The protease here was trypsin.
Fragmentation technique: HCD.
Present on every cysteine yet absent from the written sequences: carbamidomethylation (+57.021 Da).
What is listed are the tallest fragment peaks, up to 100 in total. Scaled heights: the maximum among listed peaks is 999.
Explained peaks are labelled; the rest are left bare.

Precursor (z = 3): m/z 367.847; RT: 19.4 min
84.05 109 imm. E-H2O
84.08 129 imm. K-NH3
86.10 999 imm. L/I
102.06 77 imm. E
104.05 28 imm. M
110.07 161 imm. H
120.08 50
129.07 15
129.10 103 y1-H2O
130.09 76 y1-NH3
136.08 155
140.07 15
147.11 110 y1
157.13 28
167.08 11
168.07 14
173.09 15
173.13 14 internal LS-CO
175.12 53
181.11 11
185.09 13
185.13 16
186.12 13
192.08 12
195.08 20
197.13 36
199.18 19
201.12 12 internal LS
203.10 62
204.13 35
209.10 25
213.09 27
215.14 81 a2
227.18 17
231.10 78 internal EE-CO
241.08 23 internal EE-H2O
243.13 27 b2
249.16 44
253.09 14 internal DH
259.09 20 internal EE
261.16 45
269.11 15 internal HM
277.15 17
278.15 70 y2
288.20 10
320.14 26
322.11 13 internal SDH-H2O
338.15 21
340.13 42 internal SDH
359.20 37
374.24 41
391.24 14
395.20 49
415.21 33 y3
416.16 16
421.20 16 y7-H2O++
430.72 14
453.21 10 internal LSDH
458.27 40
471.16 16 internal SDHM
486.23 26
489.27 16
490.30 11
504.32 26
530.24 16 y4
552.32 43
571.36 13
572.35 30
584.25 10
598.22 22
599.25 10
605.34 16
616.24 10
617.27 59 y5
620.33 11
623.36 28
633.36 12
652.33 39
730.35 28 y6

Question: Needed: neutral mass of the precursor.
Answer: Evaluating 3 × (m/z − 1.00728) gives 1100.519 Da.

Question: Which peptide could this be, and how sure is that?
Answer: IEELSDHMK (very strong, 99%)
Likely also present: IEAHYDIGGK/3 at m/z 368.19, with 204.13 -> y2, 261.16 -> y3, 374.24 -> y4, 489.27 -> y5, 652.33 -> y6